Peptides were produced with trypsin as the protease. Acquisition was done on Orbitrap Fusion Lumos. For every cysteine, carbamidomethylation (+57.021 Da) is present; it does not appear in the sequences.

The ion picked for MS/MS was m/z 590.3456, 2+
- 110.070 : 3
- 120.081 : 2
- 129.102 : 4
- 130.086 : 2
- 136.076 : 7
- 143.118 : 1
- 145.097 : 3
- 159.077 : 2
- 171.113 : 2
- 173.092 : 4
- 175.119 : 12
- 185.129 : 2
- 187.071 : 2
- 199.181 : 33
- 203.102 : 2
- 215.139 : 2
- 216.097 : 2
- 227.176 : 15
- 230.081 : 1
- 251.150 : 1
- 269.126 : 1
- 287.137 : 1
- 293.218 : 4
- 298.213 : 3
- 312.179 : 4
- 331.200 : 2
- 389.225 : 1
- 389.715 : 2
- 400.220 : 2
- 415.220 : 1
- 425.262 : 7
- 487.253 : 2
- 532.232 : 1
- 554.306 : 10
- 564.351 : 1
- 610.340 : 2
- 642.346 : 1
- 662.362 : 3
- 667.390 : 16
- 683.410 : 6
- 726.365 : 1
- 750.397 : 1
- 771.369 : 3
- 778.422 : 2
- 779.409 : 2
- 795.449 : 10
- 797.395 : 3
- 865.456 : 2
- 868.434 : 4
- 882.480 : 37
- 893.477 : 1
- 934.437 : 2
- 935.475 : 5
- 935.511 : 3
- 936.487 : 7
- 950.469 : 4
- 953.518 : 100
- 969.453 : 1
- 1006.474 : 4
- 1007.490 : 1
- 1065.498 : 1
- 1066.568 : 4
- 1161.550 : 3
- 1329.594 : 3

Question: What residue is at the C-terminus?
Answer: Arginine (R)

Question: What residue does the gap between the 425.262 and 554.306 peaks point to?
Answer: The peaks are 129.044 apart, matching glutamate (E) with residue mass 129.043.

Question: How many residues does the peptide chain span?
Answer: Length: 10 residues.

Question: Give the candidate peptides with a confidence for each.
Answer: LIASQLELHR [almost certain]

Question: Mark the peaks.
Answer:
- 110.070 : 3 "H immonium"
- 120.081 : 2 "?"
- 129.102 : 4 "?"
- 130.086 : 2 "?"
- 136.076 : 7 "?"
- 143.118 : 1 "?"
- 145.097 : 3 "?"
- 159.077 : 2 "int. AS"
- 171.113 : 2 "?"
- 173.092 : 4 "?"
- 175.119 : 12 "y1"
- 185.129 : 2 "int. IA"
- 187.071 : 2 "?"
- 199.181 : 33 "a2"
- 203.102 : 2 "?"
- 215.139 : 2 "?"
- 216.097 : 2 "int. SQ"
- 227.176 : 15 "b2"
- 230.081 : 1 "?"
- 251.150 : 1 "int. LH"
- 269.126 : 1 "int. ASQ-H2O"
- 287.137 : 1 "int. ASQ"
- 293.218 : 4 "?"
- 298.213 : 3 "b3"
- 312.179 : 4 "y2"
- 331.200 : 2 "?"
- 389.225 : 1 "y6-H2O^2+"
- 389.715 : 2 "y6-NH3^2+"
- 400.220 : 2 "int. IASQ"
- 415.220 : 1 "?"
- 425.262 : 7 "y3"
- 487.253 : 2 "?"
- 532.232 : 1 "?"
- 554.306 : 10 "y4"
- 564.351 : 1 "?"
- 610.340 : 2 "?"
- 642.346 : 1 "?"
- 662.362 : 3 "?"
- 667.390 : 16 "y5"
- 683.410 : 6 "?"
- 726.365 : 1 "?"
- 750.397 : 1 "?"
- 771.369 : 3 "?"
- 778.422 : 2 "y6-NH3"
- 779.409 : 2 "?"
- 795.449 : 10 "y6"
- 797.395 : 3 "?"
- 865.456 : 2 "y7-NH3"
- 868.434 : 4 "?"
- 882.480 : 37 "y7"
- 893.477 : 1 "?"
- 934.437 : 2 "?"
- 935.475 : 5 "?"
- 935.511 : 3 "y8-H2O"
- 936.487 : 7 "y8-NH3"
- 950.469 : 4 "?"
- 953.518 : 100 "y8"
- 969.453 : 1 "?"
- 1006.474 : 4 "?"
- 1007.490 : 1 "?"
- 1065.498 : 1 "?"
- 1066.568 : 4 "?"
- 1161.550 : 3 "?"
- 1329.594 : 3 "?"

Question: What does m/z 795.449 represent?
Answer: The signal at m/z 795.449 is annotated y6: the last 6 residues (QLELHR), charge 1+.